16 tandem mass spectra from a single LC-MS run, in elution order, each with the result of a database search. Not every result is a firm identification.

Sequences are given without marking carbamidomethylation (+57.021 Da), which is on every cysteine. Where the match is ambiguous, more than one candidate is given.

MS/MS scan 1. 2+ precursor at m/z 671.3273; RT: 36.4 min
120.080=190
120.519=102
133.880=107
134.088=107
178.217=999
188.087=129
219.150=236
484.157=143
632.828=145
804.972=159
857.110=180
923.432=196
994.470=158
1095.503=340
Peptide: VFTASCDK(gg)TAK
P(correct): 75%
Competing matches: VFTASCDKTAK(gg), probability 15%
The doubt is over which residue is modified.
Measured neutral mass: 1340.640 Da
Fragment ions for the leading candidate: 923.43: y7 | 994.47: y8 | 1095.50: y9 | 219.15: a2 | 120.08: imm. F

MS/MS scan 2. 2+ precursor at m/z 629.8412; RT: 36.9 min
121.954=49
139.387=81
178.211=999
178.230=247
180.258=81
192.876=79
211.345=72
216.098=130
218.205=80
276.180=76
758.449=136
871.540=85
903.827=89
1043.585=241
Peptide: SQGDILQK(gg)QK
P(correct): 85%
Competing matches: SQGDILQKQK(gg), probability 5%
The doubt is over which residue is modified.
Chemical formula: C52H91N17O19
Measured neutral mass: 1257.668 Da
Order not shown by the fragments: S1-Q2, G3-D4, L6-K10
Fragment ions for the leading candidate: 758.45: y5 | 871.54: y6 | 1043.59: y8 | 216.10: b2

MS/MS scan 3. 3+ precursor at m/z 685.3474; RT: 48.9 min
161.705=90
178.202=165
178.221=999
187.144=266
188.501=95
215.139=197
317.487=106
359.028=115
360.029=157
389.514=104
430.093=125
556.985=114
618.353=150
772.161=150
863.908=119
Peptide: TLLSESSSQSSK(gg)SPSLSSK
P(correct): 60%
Measured neutral mass: 2053.020 Da
Fragment ions: 618.35: y6 | 863.91: y16^2+ | 215.14: b2 | 187.14: a2

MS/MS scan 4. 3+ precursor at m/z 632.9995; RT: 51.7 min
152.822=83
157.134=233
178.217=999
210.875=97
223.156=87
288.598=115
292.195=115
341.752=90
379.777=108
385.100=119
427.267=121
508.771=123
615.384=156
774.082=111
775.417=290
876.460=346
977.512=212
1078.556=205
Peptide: ALK(gg)QYTTTTCVQLQK
P(correct): 90%
Chemical formula: C81H137N23O27S
Measured neutral mass: 1895.977 Da
Order not shown by the fragments: A1-K3, Q4-T6, V11-K15
Fragment ions: 615.38: y5 | 775.42: y6 | 876.46: y7 | 977.51: y8 | 1078.56: y9 | 427.27: b3 | 157.13: a2

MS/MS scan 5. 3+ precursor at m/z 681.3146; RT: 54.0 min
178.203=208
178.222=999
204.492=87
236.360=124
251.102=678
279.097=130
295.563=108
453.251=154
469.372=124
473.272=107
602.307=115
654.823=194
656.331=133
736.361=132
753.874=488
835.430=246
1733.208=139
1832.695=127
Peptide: DYEQPTCAK(gg)VENAQFK
P(correct): 90%
Chemical formula: C87H132N24O31S
Measured neutral mass: 2040.922 Da
Order not shown by the fragments: D1-Y2, E3-Q4, P5-T6, C7-K9, E11-K16
Fragment ions: 736.36: y6 | 835.43: y7 | 654.82: y10^2+ | 753.87: y12^2+ | 279.10: b2 | 251.10: a2

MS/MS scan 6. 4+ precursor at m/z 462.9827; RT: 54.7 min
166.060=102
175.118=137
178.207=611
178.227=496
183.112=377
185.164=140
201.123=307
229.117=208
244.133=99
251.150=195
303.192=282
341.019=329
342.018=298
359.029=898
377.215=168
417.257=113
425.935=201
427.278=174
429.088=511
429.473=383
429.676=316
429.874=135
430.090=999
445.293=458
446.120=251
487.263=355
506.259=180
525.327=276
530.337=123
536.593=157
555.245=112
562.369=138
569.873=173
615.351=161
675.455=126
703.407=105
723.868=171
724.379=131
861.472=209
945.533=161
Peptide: EVSSSFDHVIK(gg)ETTR
P(correct): 90%
Chemical formula: C78H125N23O29
Measured neutral mass: 1847.902 Da
Order not shown by the fragments: E1-V2, S5-V9, I10-K11
Fragment ions: 175.12: y1 | 377.22: y3 | 506.26: y4 | 861.47: y6 | 723.87: y11^2+ | 229.12: b2 | 201.12: a2

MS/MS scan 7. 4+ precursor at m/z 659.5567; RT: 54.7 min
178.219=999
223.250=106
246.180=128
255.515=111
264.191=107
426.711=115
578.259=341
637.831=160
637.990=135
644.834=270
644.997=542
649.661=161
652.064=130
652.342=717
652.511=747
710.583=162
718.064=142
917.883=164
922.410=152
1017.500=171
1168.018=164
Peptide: RGTK(gg)LMCSLCHCPGATIGCDVK
P(correct): 60%
Measured neutral mass: 2634.198 Da
Fragment ions: 246.18: y2 | 578.26: y5 | 1017.50: y10 | 917.88: y16^2+ | 922.41: b15^2+

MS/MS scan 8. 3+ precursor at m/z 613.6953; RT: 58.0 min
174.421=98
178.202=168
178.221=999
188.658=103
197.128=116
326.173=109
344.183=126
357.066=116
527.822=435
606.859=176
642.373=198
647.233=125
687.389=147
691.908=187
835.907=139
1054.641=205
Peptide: LTEIVASAPK(gg)GELLKR
P(correct): 60%
Competing matches: LTEIVASAPKGELLK(gg)R, probability 30%
The doubt is over which residue is modified.
Measured neutral mass: 1838.064 Da
Fragment ions for the leading candidate: 1054.64: y8 | 527.82: y8^2+ | 606.86: y10^2+ | 642.37: y11^2+ | 691.91: y12^2+ | 344.18: b3 | 197.13: b2-H2O | 326.17: b3-H2O

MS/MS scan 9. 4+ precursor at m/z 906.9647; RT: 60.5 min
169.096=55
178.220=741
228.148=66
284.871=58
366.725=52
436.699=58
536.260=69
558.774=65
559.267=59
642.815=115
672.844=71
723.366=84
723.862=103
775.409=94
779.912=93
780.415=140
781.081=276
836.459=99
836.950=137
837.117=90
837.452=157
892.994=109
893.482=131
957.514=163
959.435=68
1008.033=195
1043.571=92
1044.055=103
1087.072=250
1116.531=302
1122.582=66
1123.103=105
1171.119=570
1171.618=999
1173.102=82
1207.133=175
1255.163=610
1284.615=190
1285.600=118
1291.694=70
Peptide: GDK(gg)ADKASASAPAPASATEILLTPAREEQPPQHR
P(correct): 50%
Competing matches: GDKADK(gg)ASASAPAPASATEILLTPAREEQPPQHR, probability 40%
The doubt is over which residue is modified.
Measured neutral mass: 3623.830 Da
Fragment ions for the leading candidate: 672.84: y11^2+ | 723.37: y12^2+ | 779.91: y13^2+ | 836.46: y14^2+ | 892.99: y15^2+ | 957.51: y16^2+ | 1008.03: y17^2+ | 1043.57: y18^2+ | 1087.07: y19^2+ | 1122.58: y20^2+ | 1171.12: y21^2+ | 781.08: y21^3+ | 1255.16: y23^2+ | 837.12: y23^3+ | 1116.53: b11 | 558.77: b11^2+ | 1284.62: b13 | 642.82: b13^2+ | 169.10: internal AP | 228.15: internal AR | 723.86: y12^2+ M+1 | 780.42: y13^2+ M+1 | 837.45: y23^3+ M+1 | 1171.62: y21^2+ M+1

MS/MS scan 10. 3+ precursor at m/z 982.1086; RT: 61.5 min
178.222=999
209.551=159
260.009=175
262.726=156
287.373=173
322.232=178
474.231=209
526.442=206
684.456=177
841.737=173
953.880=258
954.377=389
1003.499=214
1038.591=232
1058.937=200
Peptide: IEEK(gg)LTPLPEDNSM(ox)NVDQDGDPSDR
P(correct): 60%
Measured neutral mass: 2943.304 Da
Fragment ions: 474.23: y4 | 953.88: y17^2+ | 1058.94: y19^2+ | 1038.59: b8 | 954.38: y17^2+ M+1

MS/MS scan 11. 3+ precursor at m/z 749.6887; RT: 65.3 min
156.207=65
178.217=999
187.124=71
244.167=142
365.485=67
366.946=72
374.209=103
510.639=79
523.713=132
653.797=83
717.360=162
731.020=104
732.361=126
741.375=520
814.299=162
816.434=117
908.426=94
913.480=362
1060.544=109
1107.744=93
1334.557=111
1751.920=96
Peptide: K(gg)CCNHPYLFPVAAMEAPK
P(correct): 90%
Chemical formula: C99H151N27O27S3
Measured neutral mass: 2246.044 Da
Order not shown by the fragments: K1-H5, P6-L8, A12-A16, P17-K18
Fragment ions: 244.17: y2 | 717.36: y7 | 816.43: y8 | 913.48: y9 | 1060.54: y10 | 814.30: b5 | 1334.56: b9 | 374.21: internal PYL

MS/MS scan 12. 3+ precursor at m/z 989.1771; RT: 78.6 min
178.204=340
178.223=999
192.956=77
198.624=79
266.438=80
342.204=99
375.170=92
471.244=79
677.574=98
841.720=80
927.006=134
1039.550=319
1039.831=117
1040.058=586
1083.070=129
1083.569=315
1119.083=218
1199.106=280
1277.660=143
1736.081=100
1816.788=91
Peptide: VLEEVCASPQGPGALFVQSHLEDLK(gg)K
P(correct): 55%
Measured neutral mass: 2964.509 Da
Fragment ions: 1083.57: y8 | 927.01: y16^2+ | 1039.55: y18^2+ | 1083.07: y19^2+ | 342.20: b3 | 471.24: b4 | 1040.06: y18^2+ M+1

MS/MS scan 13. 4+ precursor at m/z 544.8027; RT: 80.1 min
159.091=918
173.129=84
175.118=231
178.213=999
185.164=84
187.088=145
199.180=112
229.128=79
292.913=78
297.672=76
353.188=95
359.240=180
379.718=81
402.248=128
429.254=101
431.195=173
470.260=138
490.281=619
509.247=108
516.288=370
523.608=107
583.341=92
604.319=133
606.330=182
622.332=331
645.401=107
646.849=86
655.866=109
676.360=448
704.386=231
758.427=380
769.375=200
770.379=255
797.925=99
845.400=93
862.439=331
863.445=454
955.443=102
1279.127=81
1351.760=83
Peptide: VIQEIWPVLSETLNK(gg)HR
P(correct): 90%
Chemical formula: C98H158N28O28
Measured neutral mass: 2175.182 Da
Order not shown by the fragments: V1-E4, L9-H16
Fragment ions: 175.12: y1 | 606.33: y9^2+ | 655.87: y10^2+ | 704.39: y11^2+ | 470.26: b4 | 583.34: b5 | 646.85: y10-H2O^2+ | 185.16: a2 | 159.09: imm. W

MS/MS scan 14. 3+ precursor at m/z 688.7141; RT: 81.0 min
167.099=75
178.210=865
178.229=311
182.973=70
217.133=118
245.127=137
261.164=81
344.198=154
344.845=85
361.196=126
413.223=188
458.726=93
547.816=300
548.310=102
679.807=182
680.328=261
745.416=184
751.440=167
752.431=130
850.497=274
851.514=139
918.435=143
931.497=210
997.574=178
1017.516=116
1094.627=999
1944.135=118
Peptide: QWSK(gg)QVVPFVYQTIVK
P(correct): 90%
Chemical formula: C98H150N24O25
Measured neutral mass: 2063.120 Da
Order not shown by the fragments: Q1-V7, Y11-K16
Fragment ions: 751.44: y6 | 850.50: y7 | 997.57: y8 | 1094.63: y9 | 547.82: y9^2+ | 344.20: internal VPF

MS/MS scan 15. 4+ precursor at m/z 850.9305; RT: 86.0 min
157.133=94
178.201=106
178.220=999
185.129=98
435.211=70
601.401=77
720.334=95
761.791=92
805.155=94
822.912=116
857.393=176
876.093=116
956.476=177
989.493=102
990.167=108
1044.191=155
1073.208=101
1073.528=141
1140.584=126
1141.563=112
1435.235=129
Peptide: LASYVK(gg)FYQNNKDFIDSLGLLHEQNMAK
P(correct): 30%
Competing matches: LASYVKFYQNNK(gg)DFIDSLGLLHEQNMAK, probability 30%
The doubt is over which residue is modified.
Measured neutral mass: 3399.693 Da
Fragment ions for the leading candidate: 720.33: y6 | 857.39: y7 | 1140.58: y10 | 956.48: y23^3+ | 989.49: y24^3+ | 185.13: b2 | 157.13: a2

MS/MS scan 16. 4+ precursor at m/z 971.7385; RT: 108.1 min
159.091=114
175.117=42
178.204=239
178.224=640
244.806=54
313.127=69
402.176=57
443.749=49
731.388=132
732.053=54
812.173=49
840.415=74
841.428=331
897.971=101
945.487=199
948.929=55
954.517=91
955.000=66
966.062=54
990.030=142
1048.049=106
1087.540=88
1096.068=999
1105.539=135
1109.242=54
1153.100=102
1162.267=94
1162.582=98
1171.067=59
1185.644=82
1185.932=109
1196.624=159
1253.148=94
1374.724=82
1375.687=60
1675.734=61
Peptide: GSWACSIFDLK(gg)NSLPDALLPNLLDRTPNEEIDR
P(correct): 90%
Chemical formula: C169H267N47O56S
Measured neutral mass: 3882.925 Da
Order not shown by the fragments: G1-A4, C5-K11, N12-L14, P15-D16, P20-D32
Fragment ions: 175.12: y1 | 841.43: y14^2+ | 897.97: y15^2+ | 954.52: y16^2+ | 990.03: y17^2+ | 1096.07: y19^2+ | 1253.15: y22^2+ | 402.18: b4 | 313.13: b3-H2O | 159.09: imm. W

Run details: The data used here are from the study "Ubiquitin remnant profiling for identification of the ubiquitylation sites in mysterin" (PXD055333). Sample: Homo sapiens. Conditions of this sample: strain: HEK293T; material: cells; genotype: mysterin RING finger mutant (H4014N) overexpression; extract: K-ε-GG ubiquitin remnant peptide enrichment. The peptides come from proteins digested with trypsin. Run on Orbitrap Fusion Lumos, fragmented with HCD.